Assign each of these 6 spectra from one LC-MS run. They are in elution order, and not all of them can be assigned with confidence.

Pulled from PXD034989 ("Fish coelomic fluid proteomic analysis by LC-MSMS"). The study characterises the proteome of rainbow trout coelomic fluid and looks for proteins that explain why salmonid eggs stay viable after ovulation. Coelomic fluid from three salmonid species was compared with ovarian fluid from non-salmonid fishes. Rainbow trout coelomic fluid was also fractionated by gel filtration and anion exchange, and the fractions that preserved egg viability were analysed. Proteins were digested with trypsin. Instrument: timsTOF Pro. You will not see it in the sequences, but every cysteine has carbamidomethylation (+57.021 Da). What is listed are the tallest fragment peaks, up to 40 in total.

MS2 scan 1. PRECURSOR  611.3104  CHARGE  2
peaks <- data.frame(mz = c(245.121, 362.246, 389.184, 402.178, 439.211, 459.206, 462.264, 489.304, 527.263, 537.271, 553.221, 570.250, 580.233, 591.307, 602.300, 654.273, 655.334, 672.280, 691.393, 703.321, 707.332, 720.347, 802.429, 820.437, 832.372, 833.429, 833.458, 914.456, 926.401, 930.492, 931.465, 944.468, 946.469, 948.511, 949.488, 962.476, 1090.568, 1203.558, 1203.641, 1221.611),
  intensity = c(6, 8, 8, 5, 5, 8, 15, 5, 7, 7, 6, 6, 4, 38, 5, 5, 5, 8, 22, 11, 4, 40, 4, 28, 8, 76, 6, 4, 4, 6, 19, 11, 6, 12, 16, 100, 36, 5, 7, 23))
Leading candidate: MKELEESISR
Estimated probability: 99%
Bonds covered: 6 of 9
Ions assigned: y2-NH3+ 245.121, b3+ 389.184, internal-LEES 459.206, y4+ 462.264, y9-NH3++ 537.271, y5+ 591.307, p-H2O++ 602.300, y6-NH3+ 703.321, y6+ 720.347, y7+ 833.429, y8-H2O+ 944.468, y8+ 962.476, y9+ 1090.568, p+ 1221.611

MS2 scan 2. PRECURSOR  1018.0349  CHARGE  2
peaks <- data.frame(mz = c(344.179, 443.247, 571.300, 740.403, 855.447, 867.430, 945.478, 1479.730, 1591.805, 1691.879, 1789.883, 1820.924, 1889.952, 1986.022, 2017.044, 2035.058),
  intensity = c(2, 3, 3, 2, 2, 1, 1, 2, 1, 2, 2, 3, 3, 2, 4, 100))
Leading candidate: TIEVIGSTELHNAVMHGVK
Estimated probability: 90%
Bonds covered: 7 of 18
Ions assigned: b3+ 344.179, b4+ 443.247, y5+ 571.300, y8+ 855.447, y14+ 1479.730, y16+ 1691.879, b17+ 1789.883, y17+ 1820.924, p+ 2035.058

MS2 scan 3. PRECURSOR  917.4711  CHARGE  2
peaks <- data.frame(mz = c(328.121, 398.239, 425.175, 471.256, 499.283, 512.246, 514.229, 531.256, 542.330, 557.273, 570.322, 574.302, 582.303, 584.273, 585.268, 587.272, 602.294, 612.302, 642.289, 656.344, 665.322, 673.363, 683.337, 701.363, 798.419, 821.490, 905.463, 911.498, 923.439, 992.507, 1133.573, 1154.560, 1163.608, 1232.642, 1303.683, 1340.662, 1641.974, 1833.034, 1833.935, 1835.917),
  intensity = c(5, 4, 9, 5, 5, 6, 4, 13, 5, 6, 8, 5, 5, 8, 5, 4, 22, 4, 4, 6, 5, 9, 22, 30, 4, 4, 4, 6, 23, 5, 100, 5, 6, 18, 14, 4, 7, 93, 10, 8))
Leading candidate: MATNLAVPIPQCLSYR
Estimated probability: 90%
Bonds covered: 5 of 15
Ions assigned: internal-NLAV 398.239, b5-NH3+ 514.229, b5+ 531.256, a6+ 574.302, b6-NH3+ 585.268, b6+ 602.294, a7+ 673.363, b7+ 701.363, b8+ 798.419, b9+ 911.498, y7+ 923.439, y9+ 1133.573, y10+ 1232.642, y11+ 1303.683, p+ 1833.935

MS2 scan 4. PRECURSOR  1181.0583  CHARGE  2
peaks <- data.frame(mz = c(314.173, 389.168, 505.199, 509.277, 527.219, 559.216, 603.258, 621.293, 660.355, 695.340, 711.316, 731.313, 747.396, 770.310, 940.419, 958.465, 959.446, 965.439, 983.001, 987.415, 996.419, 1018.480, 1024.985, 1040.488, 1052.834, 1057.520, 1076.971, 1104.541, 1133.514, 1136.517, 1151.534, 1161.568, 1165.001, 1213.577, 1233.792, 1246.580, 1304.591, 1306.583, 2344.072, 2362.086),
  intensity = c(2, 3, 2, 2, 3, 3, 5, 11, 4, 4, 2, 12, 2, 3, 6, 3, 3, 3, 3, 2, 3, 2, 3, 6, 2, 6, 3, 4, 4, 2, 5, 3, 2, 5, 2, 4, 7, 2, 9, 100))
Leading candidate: DDSVSVQNIVPECPSIPYGER
Estimated probability: 90%
Bonds covered: 5 of 20
Ions assigned: internal-DSVS 389.168, b6+ 603.258, y5+ 621.293, b7+ 731.313, b9-H2O+ 940.419, b9+ 958.465, b10-NH3+ 1040.488, b10+ 1057.520, y11+ 1304.591

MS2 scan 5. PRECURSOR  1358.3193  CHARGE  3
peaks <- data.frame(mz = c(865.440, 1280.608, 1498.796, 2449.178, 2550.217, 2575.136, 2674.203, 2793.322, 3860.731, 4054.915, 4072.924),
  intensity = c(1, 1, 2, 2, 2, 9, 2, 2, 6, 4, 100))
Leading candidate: VLPACLPEKDYIVPSNTECYVTGWGETQGTGGEGFLK
Estimated probability: 60%
Ions assigned: y9+ 865.440, y13+ 1280.608, b13+ 1498.796, b21+ 2449.178, b22+ 2550.217, y24+ 2575.136, y25+ 2674.203, b24+ 2793.322, p+ 4072.924

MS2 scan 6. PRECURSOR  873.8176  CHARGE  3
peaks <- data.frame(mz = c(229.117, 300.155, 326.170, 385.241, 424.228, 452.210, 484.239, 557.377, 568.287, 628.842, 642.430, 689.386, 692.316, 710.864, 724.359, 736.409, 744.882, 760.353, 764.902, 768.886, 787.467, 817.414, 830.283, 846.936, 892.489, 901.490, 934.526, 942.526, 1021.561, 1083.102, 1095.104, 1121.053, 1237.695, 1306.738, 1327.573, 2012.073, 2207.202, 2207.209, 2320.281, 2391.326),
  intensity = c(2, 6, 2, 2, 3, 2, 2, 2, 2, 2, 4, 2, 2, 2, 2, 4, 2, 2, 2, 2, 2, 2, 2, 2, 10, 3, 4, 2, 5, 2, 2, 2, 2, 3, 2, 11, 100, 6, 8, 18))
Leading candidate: VEALPVEVPEHIATLSFETLAVVR
Estimated probability: 90%
Bonds covered: 8 of 23
Ions assigned: b2+ 229.117, b3+ 300.155, internal-PVE 326.170, y5+ 557.377, y7+ 787.467, b9+ 934.526, y9+ 1021.561, y20-H2O++ 1095.104, y12+ 1306.738, y20+ 2207.209, y21+ 2320.281, y22+ 2391.326